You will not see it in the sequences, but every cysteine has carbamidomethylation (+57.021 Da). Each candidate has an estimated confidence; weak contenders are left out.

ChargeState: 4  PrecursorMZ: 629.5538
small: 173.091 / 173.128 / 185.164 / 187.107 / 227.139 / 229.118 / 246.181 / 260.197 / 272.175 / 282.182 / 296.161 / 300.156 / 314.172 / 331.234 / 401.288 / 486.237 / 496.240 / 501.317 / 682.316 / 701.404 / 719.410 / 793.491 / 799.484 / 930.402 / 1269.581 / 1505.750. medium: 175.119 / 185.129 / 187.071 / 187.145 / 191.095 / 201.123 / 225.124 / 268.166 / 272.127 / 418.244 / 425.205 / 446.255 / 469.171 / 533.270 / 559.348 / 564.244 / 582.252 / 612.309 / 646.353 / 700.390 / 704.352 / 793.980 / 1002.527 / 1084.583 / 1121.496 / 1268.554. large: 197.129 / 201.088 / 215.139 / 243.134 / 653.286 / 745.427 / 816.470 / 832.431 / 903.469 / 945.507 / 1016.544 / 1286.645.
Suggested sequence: DDHTLAYNWISDHEVSWSLVK (confidence 90%)
Error: +1.8 ppm
Intensity explained: 21%
Bond coverage: 8 of 20
Observed mass: 2514.186 Da
Peak assignments: y4-17^2+ = 215.139, b6 = 653.286, y11 = 1286.645, b4 = 469.171, y9 = 1084.583, b5 = 582.252, b5-18 = 564.244, b8 = 930.402, y6 = 719.410, y6-18 = 701.404, y2 = 246.181

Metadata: Source species: Streptomyces rimosus subsp. rimosus. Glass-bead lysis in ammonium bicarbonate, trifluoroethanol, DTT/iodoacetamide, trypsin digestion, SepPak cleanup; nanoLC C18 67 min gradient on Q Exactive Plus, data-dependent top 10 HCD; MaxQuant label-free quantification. Sample conditions: material: cells. Proteins were subjected to digestion with trypsin. Peaks come from MaxQuant's processed lists, in which most multiply charged fragments are given as 1+.